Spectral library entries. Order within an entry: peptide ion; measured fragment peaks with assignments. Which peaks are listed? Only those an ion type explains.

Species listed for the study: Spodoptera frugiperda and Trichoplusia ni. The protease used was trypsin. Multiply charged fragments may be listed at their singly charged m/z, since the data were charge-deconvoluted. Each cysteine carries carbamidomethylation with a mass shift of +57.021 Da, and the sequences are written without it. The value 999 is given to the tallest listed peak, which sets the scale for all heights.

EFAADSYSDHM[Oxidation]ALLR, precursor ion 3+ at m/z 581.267
120.081 : 296 "Imm-F", 136.076 : 243 "Imm-Y", 143.082 : 114 "int. AA", 175.119 : 186 "y1",
249.123 : 768 "a2", 258.109 : 135 "int. AAD", 259.108 : 189 "b2-H2O", 277.118 : 139 "b2",
288.202 : 48 "y2", 330.145 : 364 "b3-H2O", 346.714 : 48 "y6-CH4SO^2", 378.713 : 117 "y6^2",
401.288 : 58 "y3", 472.324 : 116 "y4", 555.361 : 129 "y5-CH4SO", 619.364 : 127 "y5",
688.817 : 68 "y12-H2O^2", 689.307 : 52 "y12-NH3^2", 692.417 : 177 "y6-CH4SO", 724.334 : 49 "y13-H2O^2",
756.415 : 213 "y6", 871.439 : 54 "y7", 894.474 : 399 "y8-CH4SO", 958.474 : 770 "y8",
1121.546 : 353 "y9", 1144.580 : 413 "y10-CH4SO", 1208.573 : 598 "y10", 1259.599 : 764 "y11-CH4SO",
1305.595 : 279 "y11-H2O", 1323.602 : 999 "y11", 1330.637 : 531 "y12-CH4SO", 1394.637 : 652 "y12",
1401.676 : 545 "y13-CH4SO", 1465.673 : 785 "y13"
Estimated confidence: high

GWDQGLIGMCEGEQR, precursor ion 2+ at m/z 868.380
159.092 : 19 "Imm-W", 175.119 : 37 "y1", 216.114 : 23 "a2", 244.108 : 101 "b2",
301.115 : 76 "int. DQG", 303.179 : 92 "y2", 359.139 : 66 "b3", 489.242 : 73 "y4",
778.315 : 99 "y6", 909.355 : 87 "y7", 966.378 : 999 "y8", 1079.460 : 652 "y9",
1192.554 : 119 "y10", 1249.553 : 292 "y11", 1377.636 : 26 "y12", 1492.667 : 25 "y13"
Estimated confidence: high